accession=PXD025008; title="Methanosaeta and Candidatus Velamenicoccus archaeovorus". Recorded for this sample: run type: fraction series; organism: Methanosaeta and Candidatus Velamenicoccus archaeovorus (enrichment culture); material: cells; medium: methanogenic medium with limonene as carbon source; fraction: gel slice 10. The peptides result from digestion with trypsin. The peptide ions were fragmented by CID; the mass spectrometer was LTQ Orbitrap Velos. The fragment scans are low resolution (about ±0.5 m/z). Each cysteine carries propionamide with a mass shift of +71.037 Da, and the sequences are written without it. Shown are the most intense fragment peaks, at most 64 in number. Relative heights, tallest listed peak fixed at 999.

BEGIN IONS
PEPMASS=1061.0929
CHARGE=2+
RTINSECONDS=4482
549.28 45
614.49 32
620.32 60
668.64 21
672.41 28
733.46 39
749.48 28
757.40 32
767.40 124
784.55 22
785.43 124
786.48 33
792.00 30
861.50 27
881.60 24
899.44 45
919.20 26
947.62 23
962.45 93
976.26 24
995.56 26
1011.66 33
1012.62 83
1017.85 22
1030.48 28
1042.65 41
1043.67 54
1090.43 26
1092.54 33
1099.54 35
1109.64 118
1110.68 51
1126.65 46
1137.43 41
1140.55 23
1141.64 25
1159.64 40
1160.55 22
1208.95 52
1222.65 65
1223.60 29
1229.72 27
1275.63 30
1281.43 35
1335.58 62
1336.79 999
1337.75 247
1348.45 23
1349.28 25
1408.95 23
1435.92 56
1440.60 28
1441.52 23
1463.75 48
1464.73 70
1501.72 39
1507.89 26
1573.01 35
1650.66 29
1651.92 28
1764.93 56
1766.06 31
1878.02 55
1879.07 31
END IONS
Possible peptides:
* GIIEGDTVPLDLNAVSGILPK, probability 0.99
Elemental formula: C95H161N23O31; Precursor mass error: -0.8 ppm; Explained intensity: 58%; Backbone bonds with an ion: 8 of 20; Precursor neutral mass: 2120.171 Da; Residues the ladder does not order: G1-T7, P9-L10, L12-N13, A14-V15, S16-I18, P20-K21
Fragment annotation: 614.49 y6, 757.40 a8, 767.40 b8-H2O, 784.55 y8, 785.43 b8, 786.48 b8 isotope, 881.60 y9-NH3, 995.56 b10, 1011.66 y10, 1092.54 b11-H2O, 1109.64 y11-NH3, 1126.65 y11, 1222.65 y12-NH3, 1336.79 y13, 1337.75 b13, 1435.92 y14, 1507.89 b15, 1764.93 b18, 1766.06 b18 isotope, 1878.02 b19, 1879.07 b19 isotope